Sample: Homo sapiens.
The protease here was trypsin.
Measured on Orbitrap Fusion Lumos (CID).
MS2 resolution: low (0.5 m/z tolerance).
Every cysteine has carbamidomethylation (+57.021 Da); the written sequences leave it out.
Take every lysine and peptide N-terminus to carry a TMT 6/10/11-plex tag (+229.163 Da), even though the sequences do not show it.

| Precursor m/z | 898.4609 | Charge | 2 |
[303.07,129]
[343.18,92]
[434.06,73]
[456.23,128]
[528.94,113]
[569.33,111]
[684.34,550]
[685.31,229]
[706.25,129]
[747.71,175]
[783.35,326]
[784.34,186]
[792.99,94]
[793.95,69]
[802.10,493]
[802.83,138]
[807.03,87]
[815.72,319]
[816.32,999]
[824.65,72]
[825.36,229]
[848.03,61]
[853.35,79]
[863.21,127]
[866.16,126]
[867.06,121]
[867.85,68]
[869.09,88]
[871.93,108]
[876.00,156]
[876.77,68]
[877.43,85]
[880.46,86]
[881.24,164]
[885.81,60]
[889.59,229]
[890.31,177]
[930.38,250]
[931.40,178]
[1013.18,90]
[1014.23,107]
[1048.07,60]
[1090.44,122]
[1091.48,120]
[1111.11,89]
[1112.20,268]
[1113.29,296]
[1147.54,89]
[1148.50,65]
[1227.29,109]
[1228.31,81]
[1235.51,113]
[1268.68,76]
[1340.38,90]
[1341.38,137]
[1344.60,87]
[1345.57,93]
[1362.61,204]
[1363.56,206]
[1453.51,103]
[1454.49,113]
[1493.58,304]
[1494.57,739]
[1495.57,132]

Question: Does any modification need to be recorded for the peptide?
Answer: No, there is none to report.

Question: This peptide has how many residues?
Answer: The peptide has 13 residues.

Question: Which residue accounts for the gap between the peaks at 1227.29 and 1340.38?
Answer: Spacing 113.09 -> leucine or isoleucine (L/I), residue mass 113.08.

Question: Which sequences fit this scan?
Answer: LILDVFCGSQMHF
How sure: 0.99

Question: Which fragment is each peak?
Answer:
| m/z | ion |
|---|---|
| 303.07 | y2 |
| 434.06 | y3 |
| 706.25 | y6 |
| 866.16 | y7 |
| 1013.18 | y8 |
| 1112.20 | y9 |
| 1227.29 | y10 |
| 1340.38 | y11 |
| 1453.51 | y12 |
| 343.18 | b1 |
| 456.23 | b2 |
| 569.33 | b3 |
| 684.34 | b4 |
| 783.35 | b5 |
| 930.38 | b6 |
| 1090.44 | b7 |
| 1147.54 | b8 |
| 1362.61 | b10 |
| 1493.58 | b11 |
| 816.32 | b12++ |
| 848.03 | y7-H2O |
| 1344.60 | b10-H2O |
| 1345.57 | b10-NH3 |
| 889.59 | parent-H2O++ |
| 685.31 | b4 isotope |
| 784.34 | b5 isotope |
| 931.40 | b6 isotope |
| 1148.50 | b8 isotope |
| 1228.31 | y10 isotope |
| 1363.56 | b10 isotope |
| 1454.49 | y12 isotope |

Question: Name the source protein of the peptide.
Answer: Glucose-6-phosphate 1-dehydrogenase (G6PD, P11413), residues 440 to 452.

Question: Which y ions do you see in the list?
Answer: y2, y3, y6, y7, y8, y9, y10, y11 and y12.

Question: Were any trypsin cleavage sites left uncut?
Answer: There are none.

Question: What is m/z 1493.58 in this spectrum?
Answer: You are looking at b11 at m/z 1493.58, which corresponds to the first 11 residues (LILDVFCGSQM), charge 1+.